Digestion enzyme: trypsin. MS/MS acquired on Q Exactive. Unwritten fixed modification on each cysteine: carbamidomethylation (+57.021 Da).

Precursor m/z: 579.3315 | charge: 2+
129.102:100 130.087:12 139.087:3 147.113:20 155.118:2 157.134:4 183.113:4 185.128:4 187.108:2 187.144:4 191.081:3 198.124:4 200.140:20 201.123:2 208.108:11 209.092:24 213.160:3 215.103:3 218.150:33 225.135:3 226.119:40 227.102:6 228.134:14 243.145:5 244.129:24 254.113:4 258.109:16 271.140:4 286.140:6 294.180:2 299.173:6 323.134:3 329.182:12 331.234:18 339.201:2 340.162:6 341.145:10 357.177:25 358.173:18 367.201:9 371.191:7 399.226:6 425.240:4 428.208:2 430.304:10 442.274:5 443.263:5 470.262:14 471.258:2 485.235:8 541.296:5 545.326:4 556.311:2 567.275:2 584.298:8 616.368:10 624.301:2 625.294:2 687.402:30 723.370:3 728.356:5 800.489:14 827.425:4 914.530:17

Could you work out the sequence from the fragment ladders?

A neutral mass of 1156.648 Da follows from the precursor at m/z 579.3315 with charge 2+.

y series, read from the C-terminus, beginning at water plus a proton (19.018):
y1 147.113: +128.095 = K
y2 218.150: +71.037 = A
y3 331.234: +113.084 = L/I
y4 430.304: +99.070 = V
y5 545.326: +115.022 = D
y6 616.368: +71.042 = A
y7 687.402: +71.034 = A
y8 800.489: +113.087 = L/I
y9 914.530: +114.041 = N
The last y ion falls 243.13 short of MH+, which corresponds to a mass that would fit D + K, or R + S

The b ladder begins at 1.007 (a proton) and is read from the N-terminus:
b2 244.129: +243.122 = a mass that would fit D + K, or R + S
b3 358.173: +114.044 = N
b4 471.258: +113.085 = L/I
b(n) 728.356: +257.098 = a mass that would fit A + W, or C(+57.02) + P, or E + Q
b(n) 827.425: +99.069 = V
The gap from the last b ion to the whole peptide (MH+, less water) is 312.22, which corresponds to a gap consistent with R + R

From these steps alone: [243.122 Da]NLAADVLAK. L = Leu or Ile.

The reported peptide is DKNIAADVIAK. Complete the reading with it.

Gap 243.122 -> DK (243.122)
Its calculated mass is 1156.645 Da, and the precursor gives 1156.648.

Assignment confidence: almost certain
Fragment matches:
129.102  y1-H2O
226.119  b2-H2O
218.150  y2
687.402  y7
357.177  int. AADV
244.129  b2
200.140  y2-H2O
147.113  y1
331.234  y3
358.173  b3
914.530  y9
258.109  int. AAD
800.489  y8
228.134  int. NI
130.087  y1-NH3
616.368  y6
430.304  y4
341.145  b3-NH3
371.191  int. IAAD
399.226  int. ADVI
286.140  int. ADV
299.173  int. NIA
340.162  b3-H2O
227.102  b2-NH3
443.263  a4
243.145  int. KN
728.356  b7
185.128  int. IA
827.425  b8
157.134  int. IA-CO
545.326  y5
213.160  int. VI
215.103  int. DV
471.258  b4
201.123  y2-NH3
187.108  int. DV-CO